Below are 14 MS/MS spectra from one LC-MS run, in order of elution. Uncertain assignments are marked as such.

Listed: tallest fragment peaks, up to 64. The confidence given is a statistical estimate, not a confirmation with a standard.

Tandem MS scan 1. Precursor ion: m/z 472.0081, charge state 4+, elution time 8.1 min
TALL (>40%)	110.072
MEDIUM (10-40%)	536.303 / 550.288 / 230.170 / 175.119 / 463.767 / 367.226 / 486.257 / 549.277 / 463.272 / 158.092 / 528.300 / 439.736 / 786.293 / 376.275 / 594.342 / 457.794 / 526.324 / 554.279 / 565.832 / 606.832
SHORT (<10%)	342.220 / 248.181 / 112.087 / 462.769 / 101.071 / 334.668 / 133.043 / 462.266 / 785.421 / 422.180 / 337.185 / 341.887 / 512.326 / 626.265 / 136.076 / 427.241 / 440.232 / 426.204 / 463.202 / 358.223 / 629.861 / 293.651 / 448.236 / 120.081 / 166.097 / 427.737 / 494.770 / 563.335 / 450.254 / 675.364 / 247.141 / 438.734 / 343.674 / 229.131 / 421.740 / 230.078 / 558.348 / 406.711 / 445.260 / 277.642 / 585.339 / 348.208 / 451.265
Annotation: Imm-H (110.072); y2 (536.303); b7 2+ (550.288); cleaved tag (230.170); b6 2+ (486.257); y1 (376.275); b8 2+ (606.832); Imm-R-NH3 (112.087); Imm-Q (101.071); Imm-C(cam) (133.043); y3 2+ (337.185); b9 2+ (675.364); b5 2+ (421.740); b4-H2O 2+ (348.208)
Peptide call: [TMT6plex]-RAQQEEQLHC[Carbamidomethyl]K[TMT6plex]
Probability correct: 65%

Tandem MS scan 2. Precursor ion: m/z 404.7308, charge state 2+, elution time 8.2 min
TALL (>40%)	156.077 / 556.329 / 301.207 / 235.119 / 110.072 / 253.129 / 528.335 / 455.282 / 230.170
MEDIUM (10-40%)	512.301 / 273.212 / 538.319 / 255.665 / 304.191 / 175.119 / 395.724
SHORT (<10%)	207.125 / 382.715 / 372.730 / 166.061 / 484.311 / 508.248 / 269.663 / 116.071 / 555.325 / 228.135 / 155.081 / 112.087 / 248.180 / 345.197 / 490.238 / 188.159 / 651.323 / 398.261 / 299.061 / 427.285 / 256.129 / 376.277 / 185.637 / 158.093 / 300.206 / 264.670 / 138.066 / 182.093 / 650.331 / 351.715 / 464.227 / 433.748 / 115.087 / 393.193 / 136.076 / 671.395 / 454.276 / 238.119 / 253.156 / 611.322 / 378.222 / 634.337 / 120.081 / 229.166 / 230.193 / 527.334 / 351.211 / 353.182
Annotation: -
Peptide call: no reliable match

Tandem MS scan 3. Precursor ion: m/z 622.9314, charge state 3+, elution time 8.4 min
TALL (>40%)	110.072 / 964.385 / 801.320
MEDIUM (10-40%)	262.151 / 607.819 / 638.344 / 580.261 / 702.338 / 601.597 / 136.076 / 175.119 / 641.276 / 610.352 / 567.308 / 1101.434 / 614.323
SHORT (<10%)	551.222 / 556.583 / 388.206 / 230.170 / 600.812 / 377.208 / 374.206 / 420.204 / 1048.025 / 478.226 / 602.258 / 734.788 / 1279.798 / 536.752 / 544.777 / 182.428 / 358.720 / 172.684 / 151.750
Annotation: Imm-H (110.072); y7 (964.385); y6 (801.320); y2 (262.151); precursor-CH4SO 3+ (601.597); Imm-Y (136.076); y1 (175.119); y8 (1101.434); y8 2+ (551.222); cleaved tag (230.170); b1 (377.208); y4 (478.226)
Peptide call: [TMT6plex]-M[Oxidation]M[Oxidation]NGAHYC[Carbamidomethyl]YSESR
Probability correct: 90%
Calculated mass: 1865.7698 Da
Share of listed intensity explained: 55%
Residues whose order the peaks leave open: M2-A5, C8-Y9, S10-E11

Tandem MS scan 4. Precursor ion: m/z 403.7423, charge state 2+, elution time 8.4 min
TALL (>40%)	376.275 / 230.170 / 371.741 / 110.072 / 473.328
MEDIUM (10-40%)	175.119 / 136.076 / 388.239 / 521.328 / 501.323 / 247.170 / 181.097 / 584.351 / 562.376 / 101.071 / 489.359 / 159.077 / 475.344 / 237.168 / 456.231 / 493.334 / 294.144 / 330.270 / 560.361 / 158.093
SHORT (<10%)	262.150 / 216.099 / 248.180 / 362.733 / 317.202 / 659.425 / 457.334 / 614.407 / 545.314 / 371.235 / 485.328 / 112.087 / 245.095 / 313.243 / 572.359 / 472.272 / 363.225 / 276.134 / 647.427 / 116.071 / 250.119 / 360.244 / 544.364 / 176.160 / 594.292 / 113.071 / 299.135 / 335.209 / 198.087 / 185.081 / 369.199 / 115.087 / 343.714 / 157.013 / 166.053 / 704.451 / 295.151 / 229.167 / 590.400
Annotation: -
Peptide call: no confident match

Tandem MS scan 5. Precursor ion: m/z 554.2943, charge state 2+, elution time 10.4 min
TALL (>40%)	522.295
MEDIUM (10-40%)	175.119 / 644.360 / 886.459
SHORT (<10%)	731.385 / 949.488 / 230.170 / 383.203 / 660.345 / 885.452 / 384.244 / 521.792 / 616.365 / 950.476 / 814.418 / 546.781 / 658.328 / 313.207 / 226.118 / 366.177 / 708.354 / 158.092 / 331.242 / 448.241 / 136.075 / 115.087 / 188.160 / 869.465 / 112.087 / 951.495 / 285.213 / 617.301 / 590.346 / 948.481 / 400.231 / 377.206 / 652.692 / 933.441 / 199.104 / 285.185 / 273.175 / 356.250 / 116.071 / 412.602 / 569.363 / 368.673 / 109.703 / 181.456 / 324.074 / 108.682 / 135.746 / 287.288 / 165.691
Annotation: precursor-CH4SO 2+ (522.295); y1 (175.119); b4-CH4SO (644.360); y6 (731.385); cleaved tag (230.170); y3-NH3 (383.203); y5 (660.345); b2-CH4SO (384.244); b4 (708.354); y1-NH3 (158.092); b2 (448.241); Imm-Y (136.075); b6-CH4SO (869.465); Imm-R-NH3 (112.087); y3 (400.231); b1 (377.206)
Peptide call: [TMT6plex]-M[Oxidation]APYPQR
Probability correct: 50%

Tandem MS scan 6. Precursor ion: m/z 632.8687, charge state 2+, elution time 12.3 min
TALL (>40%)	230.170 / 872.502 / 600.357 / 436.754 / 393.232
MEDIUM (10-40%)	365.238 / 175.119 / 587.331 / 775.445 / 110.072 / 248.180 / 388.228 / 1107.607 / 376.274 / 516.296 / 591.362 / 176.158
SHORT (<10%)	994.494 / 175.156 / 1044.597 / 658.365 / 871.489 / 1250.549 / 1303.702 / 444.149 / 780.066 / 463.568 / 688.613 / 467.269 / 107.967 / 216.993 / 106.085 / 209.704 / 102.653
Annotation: cleaved tag (230.170); y6 (872.502); y6 2+ (436.754); b1 (393.232); a1 (365.238); b3 (587.331); y5 (775.445); y5 2+ (388.228); y1 (376.274); y3 (591.362)
Peptide call: [TMT6plex]-YPPSSQK[TMT6plex]
Probability correct: 60%

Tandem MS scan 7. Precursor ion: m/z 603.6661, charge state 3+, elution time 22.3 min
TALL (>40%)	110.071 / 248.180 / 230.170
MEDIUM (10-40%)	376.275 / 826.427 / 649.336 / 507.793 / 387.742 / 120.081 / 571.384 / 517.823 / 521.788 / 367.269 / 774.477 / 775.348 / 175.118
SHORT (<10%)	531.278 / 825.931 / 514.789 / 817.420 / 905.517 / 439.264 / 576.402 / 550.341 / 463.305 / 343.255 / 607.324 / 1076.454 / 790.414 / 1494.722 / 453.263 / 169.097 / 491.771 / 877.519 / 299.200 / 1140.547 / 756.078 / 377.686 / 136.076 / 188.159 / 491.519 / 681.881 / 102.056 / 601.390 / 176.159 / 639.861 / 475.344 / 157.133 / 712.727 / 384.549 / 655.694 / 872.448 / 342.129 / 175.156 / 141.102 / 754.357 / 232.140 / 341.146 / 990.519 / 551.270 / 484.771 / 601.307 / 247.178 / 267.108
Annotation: cleaved tag (230.170); y1 (376.275); y4 2+ (517.823); y2 2+ (367.269); b4 (775.348); b2 (531.278); b6 (1076.454); Imm-E (102.056); y6 2+ (639.861)
Peptide call: [TMT6plex]-WDEDWDK[TMT6plex]K[TMT6plex]
Probability correct: 40%

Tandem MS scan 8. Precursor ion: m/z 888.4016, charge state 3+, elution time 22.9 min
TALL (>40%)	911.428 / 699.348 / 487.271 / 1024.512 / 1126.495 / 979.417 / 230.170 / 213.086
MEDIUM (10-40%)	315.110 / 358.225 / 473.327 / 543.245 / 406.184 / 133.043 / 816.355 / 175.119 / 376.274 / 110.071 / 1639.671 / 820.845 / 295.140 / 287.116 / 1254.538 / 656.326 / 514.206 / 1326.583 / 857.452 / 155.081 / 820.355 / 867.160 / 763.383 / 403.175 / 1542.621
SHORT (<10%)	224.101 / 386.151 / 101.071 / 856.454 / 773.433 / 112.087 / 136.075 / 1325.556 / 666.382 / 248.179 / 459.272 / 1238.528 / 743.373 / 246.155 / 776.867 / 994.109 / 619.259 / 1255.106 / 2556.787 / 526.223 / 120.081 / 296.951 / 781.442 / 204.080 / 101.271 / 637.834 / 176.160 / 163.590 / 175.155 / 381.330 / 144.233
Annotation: b6 (911.428); b4 (699.348); b2 (487.271); b7 (1024.512); y8 (1126.495); y7 (979.417); cleaved tag (230.170); int PD (213.086); int PGC[Carbamidomethyl] (315.110); b1 (358.225); y4 (543.245); y3 (406.184); Imm-C(cam) (133.043); y6 (816.355); y1 (175.119); Imm-H (110.071); y13 (1639.671); y9 (1254.538); y5 (656.326); int PGC[Carbamidomethyl]AQ (514.206); int PG (155.081); y13 2+ (820.355); y12 (1542.621); Imm-Q (101.071); Imm-R-NH3 (112.087); Imm-Y (136.075); a2 (459.272); y2 (246.155); y9-NH3 2+ (619.259); y4-NH3 (526.223); Imm-F (120.081)
Peptide call: [TMT6plex]-QEPDPDLPGC[Carbamidomethyl]AQFYC[Carbamidomethyl]LHC[Carbamidomethyl]AR
Probability correct: 99%
Calculated mass: 2662.1930 Da
Share of listed intensity explained: 72%
Residues whose order the peaks leave open: P3-D4, P5-D6, G9-A11

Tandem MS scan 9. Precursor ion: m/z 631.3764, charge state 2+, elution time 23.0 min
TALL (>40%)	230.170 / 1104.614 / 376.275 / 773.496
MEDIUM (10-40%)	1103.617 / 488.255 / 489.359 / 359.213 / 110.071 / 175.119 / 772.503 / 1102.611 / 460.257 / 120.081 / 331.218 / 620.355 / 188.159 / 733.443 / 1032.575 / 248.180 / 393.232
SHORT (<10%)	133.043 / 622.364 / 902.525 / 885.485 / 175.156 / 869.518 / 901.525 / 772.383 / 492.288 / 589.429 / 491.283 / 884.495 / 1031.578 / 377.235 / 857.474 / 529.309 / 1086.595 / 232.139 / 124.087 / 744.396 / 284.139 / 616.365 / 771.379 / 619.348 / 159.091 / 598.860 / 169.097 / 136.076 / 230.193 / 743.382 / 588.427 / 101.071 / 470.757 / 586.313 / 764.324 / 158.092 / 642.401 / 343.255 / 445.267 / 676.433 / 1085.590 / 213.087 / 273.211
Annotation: cleaved tag (230.170); y1 (175.119); b3 (620.355); b4 (733.443); b1 (393.232); precursor-H2O 2+ (622.364); y8 (869.518); b6 (901.525); y5 (529.309); Imm-Y (136.076); Imm-Q (101.071); y1-NH3 (158.092)
Peptide call: [TMT6plex]-YVQLPAVSR
Probability correct: 65%

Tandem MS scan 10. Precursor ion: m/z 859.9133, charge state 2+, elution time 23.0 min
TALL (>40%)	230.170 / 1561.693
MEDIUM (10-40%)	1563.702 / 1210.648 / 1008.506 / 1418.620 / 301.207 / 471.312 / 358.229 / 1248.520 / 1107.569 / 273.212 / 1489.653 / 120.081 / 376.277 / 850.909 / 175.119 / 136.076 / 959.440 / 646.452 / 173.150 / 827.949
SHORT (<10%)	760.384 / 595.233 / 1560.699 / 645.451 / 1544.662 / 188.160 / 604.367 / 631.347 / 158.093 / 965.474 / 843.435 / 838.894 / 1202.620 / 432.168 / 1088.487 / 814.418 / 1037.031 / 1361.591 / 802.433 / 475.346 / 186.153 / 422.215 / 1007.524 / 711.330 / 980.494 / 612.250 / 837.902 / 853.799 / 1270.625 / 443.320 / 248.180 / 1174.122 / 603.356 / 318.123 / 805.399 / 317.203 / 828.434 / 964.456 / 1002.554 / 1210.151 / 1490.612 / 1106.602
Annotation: cleaved tag (230.170); b2 (471.312); b1 (358.229); y10 (1248.520); Imm-F (120.081); precursor-H2O 2+ (850.909); y1 (175.119); Imm-Y (136.076); y7-H2O (760.384); b3 (631.347); y1-NH3 (158.093); y9 (1088.487); y11 (1361.591); a2 (443.320); a3 (603.356)
Peptide call: [TMT6plex]-QIC[Carbamidomethyl]M[Oxidation]YSSFQPGR
Probability correct: 55%

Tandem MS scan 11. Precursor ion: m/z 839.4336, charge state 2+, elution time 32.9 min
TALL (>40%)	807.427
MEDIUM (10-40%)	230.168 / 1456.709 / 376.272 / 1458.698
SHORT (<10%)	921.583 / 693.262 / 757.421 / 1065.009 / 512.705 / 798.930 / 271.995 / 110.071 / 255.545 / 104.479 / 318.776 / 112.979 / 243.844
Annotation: -
Peptide call: unassigned

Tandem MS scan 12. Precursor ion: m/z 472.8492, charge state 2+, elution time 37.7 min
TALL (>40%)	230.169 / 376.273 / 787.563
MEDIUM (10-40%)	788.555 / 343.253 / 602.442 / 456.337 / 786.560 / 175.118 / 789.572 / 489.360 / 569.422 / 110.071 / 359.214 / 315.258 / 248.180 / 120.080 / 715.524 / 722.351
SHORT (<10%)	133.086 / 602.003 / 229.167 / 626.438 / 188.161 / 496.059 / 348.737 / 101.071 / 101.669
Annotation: -
Peptide call: unknown

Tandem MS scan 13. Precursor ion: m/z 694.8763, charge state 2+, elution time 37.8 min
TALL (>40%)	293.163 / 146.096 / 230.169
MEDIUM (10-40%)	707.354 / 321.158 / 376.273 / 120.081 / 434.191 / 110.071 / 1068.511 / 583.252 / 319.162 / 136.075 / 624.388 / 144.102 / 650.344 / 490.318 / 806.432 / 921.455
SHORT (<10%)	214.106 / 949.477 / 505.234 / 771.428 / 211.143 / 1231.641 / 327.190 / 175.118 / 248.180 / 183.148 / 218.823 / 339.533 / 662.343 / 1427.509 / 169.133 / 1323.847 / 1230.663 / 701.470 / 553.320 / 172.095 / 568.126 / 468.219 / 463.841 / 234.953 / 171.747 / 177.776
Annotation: -
Peptide call: no reliable match

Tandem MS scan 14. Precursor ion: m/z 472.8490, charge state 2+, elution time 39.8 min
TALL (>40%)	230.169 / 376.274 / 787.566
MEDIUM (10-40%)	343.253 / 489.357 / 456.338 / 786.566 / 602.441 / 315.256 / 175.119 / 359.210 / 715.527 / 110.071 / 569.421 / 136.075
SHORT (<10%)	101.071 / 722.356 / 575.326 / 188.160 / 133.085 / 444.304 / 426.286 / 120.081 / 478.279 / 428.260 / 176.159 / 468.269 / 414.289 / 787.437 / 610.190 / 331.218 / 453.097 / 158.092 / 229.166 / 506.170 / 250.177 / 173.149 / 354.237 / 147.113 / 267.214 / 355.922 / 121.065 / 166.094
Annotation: -
Peptide call: unassigned

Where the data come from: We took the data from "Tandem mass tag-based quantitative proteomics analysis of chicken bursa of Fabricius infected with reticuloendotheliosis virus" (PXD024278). The sample was sourced from Gallus gallus. Sample conditions: strain: specific-pathogen-free chicken; material: bursa of Fabricius; fraction: 8. Enzyme used for proteolysis: trypsin. Spectra from Q Exactive Plus, fragmentation method HCD.